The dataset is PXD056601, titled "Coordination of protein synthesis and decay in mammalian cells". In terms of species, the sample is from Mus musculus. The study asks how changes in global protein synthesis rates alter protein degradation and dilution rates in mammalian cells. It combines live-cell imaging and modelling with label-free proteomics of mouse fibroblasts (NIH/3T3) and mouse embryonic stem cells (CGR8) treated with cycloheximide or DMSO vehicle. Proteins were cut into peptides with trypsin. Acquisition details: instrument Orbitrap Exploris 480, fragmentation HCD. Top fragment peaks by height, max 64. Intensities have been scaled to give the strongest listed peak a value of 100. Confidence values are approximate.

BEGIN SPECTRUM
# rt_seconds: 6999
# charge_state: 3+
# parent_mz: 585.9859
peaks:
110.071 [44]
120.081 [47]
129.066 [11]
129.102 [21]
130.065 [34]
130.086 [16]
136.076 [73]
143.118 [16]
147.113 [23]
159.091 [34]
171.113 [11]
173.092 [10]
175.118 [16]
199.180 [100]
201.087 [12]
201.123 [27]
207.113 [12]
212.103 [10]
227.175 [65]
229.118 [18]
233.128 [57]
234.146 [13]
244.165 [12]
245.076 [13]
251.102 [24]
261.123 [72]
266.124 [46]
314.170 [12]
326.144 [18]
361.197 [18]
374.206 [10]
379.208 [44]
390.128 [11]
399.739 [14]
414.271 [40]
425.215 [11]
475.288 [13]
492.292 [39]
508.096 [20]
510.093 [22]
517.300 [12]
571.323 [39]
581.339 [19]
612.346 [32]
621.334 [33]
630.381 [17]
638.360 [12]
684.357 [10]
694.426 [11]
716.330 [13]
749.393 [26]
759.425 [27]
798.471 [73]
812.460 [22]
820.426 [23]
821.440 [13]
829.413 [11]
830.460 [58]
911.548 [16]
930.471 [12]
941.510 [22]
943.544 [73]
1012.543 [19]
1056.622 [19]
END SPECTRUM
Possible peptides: {"MQDIVLGTGFLSIHPK": 0.90}
Calculated mass: 1754.9389 Da
Share of listed intensity explained: 11%
Cleavages seen: 4 of 15
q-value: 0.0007
Source protein: Erbin (Erbin, Q80TH2)
Organism: Mus musculus
Measured neutral mass: 1754.936 Da
Stretches of unproven order: M1-F10, S12-H14
Ions assigned: 110.071: immonium H; 120.081: immonium F; 129.102: y1-H2O; 130.086: y1-NH3; 147.113: y1; 244.165: y2; 581.339: y5; 694.426: y6
Probably mixed in: HQILEQAVEDYAETVHQLSK/4 at m/z 585.30, with 234.146: y2; 266.124: b2; 379.208: b3; 475.288: y4; 492.292: b4; 612.346: y5; 621.334: b5; 749.393: b6; 812.460: y7; 820.426: b7; 941.510: y8; 1012.543: y9